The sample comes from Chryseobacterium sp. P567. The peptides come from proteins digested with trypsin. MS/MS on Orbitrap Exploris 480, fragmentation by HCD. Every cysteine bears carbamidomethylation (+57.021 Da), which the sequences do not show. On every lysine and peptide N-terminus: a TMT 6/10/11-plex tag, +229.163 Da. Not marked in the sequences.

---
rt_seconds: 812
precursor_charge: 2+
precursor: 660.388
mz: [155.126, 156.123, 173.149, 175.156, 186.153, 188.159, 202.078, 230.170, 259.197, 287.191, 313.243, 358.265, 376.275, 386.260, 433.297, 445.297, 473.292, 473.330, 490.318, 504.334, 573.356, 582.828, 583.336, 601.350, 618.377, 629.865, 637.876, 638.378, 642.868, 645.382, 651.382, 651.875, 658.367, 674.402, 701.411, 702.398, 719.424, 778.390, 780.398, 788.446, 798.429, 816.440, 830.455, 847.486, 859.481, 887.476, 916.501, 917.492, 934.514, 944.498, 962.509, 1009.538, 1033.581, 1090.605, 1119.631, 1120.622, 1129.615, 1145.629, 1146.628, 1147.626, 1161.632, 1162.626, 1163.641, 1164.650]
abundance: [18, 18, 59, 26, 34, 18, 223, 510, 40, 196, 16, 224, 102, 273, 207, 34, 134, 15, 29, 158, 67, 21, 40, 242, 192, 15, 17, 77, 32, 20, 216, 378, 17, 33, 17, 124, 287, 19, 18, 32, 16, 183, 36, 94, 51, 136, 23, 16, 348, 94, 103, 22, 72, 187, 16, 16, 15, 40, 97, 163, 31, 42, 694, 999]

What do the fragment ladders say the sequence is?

The precursor appears at m/z 660.388 with charge 2+; its neutral mass is 1318.761 Da.

From a start of water plus a proton (19.018), the y ions read from the C-terminal end:
y1 376.275: +357.257 = K(+229.16)
y2 433.297: +57.022 = G
y3 504.334: +71.037 = A
y4 618.377: +114.043 = N
y5 719.424: +101.047 = T
y6 847.486: +128.062 = Q
y7 934.514: +87.028 = S
y8 1033.581: +99.067 = V
Remainder from the last y ion to MH+: 286.19 = G with the terminal +229.16

Beginning at a proton (1.007), read the b ions from the N-terminus:
b1 287.191: +286.184 = G with the terminal +229.16
b2 386.260: +99.069 = V
b3 473.292: +87.032 = S
b4 601.350: +128.058 = Q
b5 702.398: +101.048 = T
b6 816.440: +114.042 = N
b7 887.476: +71.036 = A
b8 944.498: +57.022 = G
From the last b ion up to MH+ less water: 357.26 = K(+229.16)

Match = GVSQTNAGK, mass (calc.) = 1318.761 Da.

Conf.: 99%
Peaks accounted for: 230.170 = intact tag, 651.875 = precursor-NH3++, 934.514 = y7, 719.424 = y5, 386.260 = b2, 601.350 = b4, 358.265 = a2, 651.382 = precursor-H2O++, 433.297 = y2, 287.191 = b1, 618.377 = y4, 816.440 = b6, 504.334 = y3, 887.476 = b7, 473.292 = b3, 702.398 = b5, 376.275 = y1, 847.486 = y6, 944.498 = b8, 1033.581 = y8, 573.356 = a4, 859.481 = a7, 583.336 = b4-H2O, 259.197 = a1, 830.455 = y6-NH3, 445.297 = a3, 674.402 = a5, 788.446 = a6, 916.501 = y7-H2O, 701.411 = y5-H2O, 917.492 = y7-NH3, 798.429 = b6-H2O